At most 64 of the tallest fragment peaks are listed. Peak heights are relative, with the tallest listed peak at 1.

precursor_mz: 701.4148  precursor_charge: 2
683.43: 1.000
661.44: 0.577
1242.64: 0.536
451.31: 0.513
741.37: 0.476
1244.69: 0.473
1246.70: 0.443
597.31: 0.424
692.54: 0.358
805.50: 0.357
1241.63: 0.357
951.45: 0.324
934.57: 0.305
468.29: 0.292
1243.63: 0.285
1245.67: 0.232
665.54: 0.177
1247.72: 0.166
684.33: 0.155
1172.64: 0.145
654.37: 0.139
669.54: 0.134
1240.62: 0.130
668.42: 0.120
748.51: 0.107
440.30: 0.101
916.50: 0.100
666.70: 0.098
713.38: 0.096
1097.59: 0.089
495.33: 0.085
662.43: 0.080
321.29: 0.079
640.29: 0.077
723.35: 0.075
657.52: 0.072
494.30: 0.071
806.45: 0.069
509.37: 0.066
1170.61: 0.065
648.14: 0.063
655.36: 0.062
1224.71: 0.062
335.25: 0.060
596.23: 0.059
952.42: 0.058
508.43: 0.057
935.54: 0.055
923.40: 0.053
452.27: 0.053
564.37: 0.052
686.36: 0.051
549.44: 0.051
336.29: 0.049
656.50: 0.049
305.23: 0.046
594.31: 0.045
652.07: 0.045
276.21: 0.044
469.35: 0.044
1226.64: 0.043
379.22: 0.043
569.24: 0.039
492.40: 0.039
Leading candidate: (tmtpro)-YEGSPLK(tmtpro)
Estimated probability: 0.35
Other possibilities: (tmtpro)-EYGSPLK(tmtpro), 0.35
Two adjacent residues could be the other way round.
Precursor neutral mass: 1400.815 Da
Peak labels (top candidate):
683.43: 1.000 unknown
661.44: 0.577 y3
1242.64: 0.536 unknown
451.31: 0.513 y1
741.37: 0.476 b4
1244.69: 0.473 unknown
1246.70: 0.443 unknown
597.31: 0.424 b2
692.54: 0.358 parent-H2O(2+)
805.50: 0.357 y5
1241.63: 0.357 unknown
951.45: 0.324 b6
934.57: 0.305 y6
468.29: 0.292 b1
1243.63: 0.285 unknown
1245.67: 0.232 unknown
665.54: 0.177 unknown
1247.72: 0.166 unknown
684.33: 0.155 unknown
1172.64: 0.145 unknown
654.37: 0.139 b3
669.54: 0.134 unknown
1240.62: 0.130 unknown
668.42: 0.120 unknown
748.51: 0.107 y4
440.30: 0.101 a1
916.50: 0.100 y6-H2O
666.70: 0.098 unknown
713.38: 0.096 a4
1097.59: 0.089 unknown
495.33: 0.085 unknown
662.43: 0.080 y3+i
321.29: 0.079 unknown
640.29: 0.077 unknown
723.35: 0.075 b4-H2O
657.52: 0.072 unknown
494.30: 0.071 unknown
806.45: 0.069 y5+i
509.37: 0.066 unknown
1170.61: 0.065 unknown
648.14: 0.063 unknown
655.36: 0.062 b3+i
1224.71: 0.062 unknown
335.25: 0.060 unknown
596.23: 0.059 unknown
952.42: 0.058 b6+i
508.43: 0.057 unknown
935.54: 0.055 y6+i
923.40: 0.053 unknown
452.27: 0.053 y1+i
564.37: 0.052 y2
686.36: 0.051 unknown
549.44: 0.051 unknown
336.29: 0.049 unknown
656.50: 0.049 unknown
305.23: 0.046 unknown
594.31: 0.045 unknown
652.07: 0.045 unknown
276.21: 0.044 unknown
469.35: 0.044 b1+i
1226.64: 0.043 unknown
379.22: 0.043 unknown
569.24: 0.039 a2
492.40: 0.039 unknown

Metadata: Organism: Homo sapiens. Sample conditions: strain: HEK293; material: streptavidin pulldown of cell lysate; extract: biotinylated proteins (BASU proximity labelling, streptavidin enrichment); mixed conditions: ZIKV sfRNA-BoxB or control RNA motif, Zika virus or mock infection. Protease used: trypsin. The peptide ions were fragmented by CID; the mass spectrometer was Q Exactive HF. MS2 resolution: low (0.5 m/z tolerance).